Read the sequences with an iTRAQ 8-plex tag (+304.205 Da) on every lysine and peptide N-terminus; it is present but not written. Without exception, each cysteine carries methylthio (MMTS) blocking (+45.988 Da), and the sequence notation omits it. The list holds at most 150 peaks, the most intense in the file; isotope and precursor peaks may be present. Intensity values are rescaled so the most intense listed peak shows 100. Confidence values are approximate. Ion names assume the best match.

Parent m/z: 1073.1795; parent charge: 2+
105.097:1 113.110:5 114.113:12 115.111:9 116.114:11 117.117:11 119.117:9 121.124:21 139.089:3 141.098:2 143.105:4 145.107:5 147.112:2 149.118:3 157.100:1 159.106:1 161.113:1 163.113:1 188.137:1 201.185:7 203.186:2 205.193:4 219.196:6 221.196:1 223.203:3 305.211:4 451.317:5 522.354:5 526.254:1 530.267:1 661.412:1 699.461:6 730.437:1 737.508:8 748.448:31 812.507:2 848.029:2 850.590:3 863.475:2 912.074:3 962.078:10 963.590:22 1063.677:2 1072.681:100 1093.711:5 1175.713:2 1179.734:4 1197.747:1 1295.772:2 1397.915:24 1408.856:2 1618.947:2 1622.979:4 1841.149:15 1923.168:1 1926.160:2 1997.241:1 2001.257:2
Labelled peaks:
113.110	reporter
114.113	reporter
115.111	reporter
116.114	reporter
117.117	reporter
119.117	reporter
305.211	cleaved tag
451.317	y1
522.354	y2
661.412	internal-IKD
699.461	b4++
730.437	y4-H2O
737.508	b1
748.448	y4
812.507	b6++
848.029	b7++
850.590	b2
863.475	y5
1295.772	y6
1397.915	b4
1408.856	y7
Plausible peptides:
1. KIKDPEAK (0.90)
Theoretical neutral mass: 2144.3604 Da
Precursor error: -7.4 ppm
Explained intensity: 39%
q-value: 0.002
Neutral mass: 2144.344 Da

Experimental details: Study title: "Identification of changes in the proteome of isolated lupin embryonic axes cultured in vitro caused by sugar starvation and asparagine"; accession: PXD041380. The study covers Lupinus albus and Lupinus mutabilis. Sample details: material: embryonic axes; time: 96 h in vitro culture; medium: Heller medium. Digestion: trypsin. Instrument of acquisition: Q Exactive.